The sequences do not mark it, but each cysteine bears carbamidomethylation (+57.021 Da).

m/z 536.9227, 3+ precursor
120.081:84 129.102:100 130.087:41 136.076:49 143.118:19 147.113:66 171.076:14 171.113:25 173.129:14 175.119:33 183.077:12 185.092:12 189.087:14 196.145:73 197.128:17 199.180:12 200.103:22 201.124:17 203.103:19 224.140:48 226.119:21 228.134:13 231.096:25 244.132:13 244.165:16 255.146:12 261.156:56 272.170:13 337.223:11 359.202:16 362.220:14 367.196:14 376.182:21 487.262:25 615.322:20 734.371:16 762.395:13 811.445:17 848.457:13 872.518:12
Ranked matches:
  TEIGETSEFQQSPR | 99%
Error: +2.2 ppm; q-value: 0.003; From protein: OCIA domain-containing protein (CELE_F48C1.6, O01572); Position in protein: 192-205; Stretches of unproven order: T1-E2, I3-E8
Marked peaks: F immonium = 120.081, y1 = 175.119, a2 = 203.103, b2 = 231.096, y4^2 = 244.132, y2-17 = 255.146, y2 = 272.170, y3 = 359.202, y4 = 487.262, y5 = 615.322, y6 = 762.395

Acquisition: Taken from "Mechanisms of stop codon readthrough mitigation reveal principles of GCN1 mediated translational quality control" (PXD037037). The study's record names Caenorhabditis elegans and Homo sapiens. Peptides were generated by digestion with trypsin. For these measurements the instrument was Q Exactive HF and fragmentation was done by HCD.